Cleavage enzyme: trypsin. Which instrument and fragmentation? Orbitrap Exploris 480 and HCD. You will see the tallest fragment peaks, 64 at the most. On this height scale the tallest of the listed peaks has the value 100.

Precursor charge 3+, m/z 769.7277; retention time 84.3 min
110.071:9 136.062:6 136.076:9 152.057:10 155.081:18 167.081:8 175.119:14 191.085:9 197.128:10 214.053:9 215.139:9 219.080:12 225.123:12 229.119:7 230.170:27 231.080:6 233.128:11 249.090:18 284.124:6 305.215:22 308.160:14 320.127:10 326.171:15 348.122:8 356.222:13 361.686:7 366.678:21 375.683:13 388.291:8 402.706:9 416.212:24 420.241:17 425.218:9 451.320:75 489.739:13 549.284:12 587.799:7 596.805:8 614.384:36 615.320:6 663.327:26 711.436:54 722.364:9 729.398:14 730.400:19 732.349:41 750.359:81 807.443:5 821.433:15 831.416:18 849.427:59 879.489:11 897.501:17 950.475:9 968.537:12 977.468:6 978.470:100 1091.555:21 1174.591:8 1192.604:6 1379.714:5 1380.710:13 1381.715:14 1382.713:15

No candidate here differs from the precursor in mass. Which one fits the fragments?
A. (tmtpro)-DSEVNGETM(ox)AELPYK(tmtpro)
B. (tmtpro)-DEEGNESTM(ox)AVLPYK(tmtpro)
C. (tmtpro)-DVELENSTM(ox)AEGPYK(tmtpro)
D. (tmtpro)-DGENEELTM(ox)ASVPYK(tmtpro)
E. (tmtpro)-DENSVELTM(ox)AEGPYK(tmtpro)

Chosen: E ((tmtpro)-DENSVELTM(ox)AEGPYK(tmtpro)).

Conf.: almost certain
Annotation: 136.076 (immonium Y), 155.081 (internal GP), 191.085 (internal M(ox)A-CO), 197.128 (internal LT-H2O), 215.139 (internal LT), 219.080 (internal M(ox)A), 229.119 (internal VE), 231.080 (internal TM(ox)-H2O), 249.090 (internal TM(ox)), 284.124 (internal EGP), 305.215 (intact tag), 320.127 (internal TM(ox)A), 348.122 (internal M(ox)AE), 356.222 (y3(2+)), 420.241 (b1), 451.320 (y1), 549.284 (b2), 614.384 (y2), 663.327 (b3), 711.436 (y3), 722.364 (a4), 732.349 (b4-H2O), 750.359 (b4), 821.433 (a5), 831.416 (b5-H2O), 849.427 (b5), 879.489 (y5-H2O), 897.501 (y5), 950.475 (a6), 968.537 (y6), 978.470 (b6), 1091.555 (b7), 1174.591 (b8-H2O), 1192.604 (b8)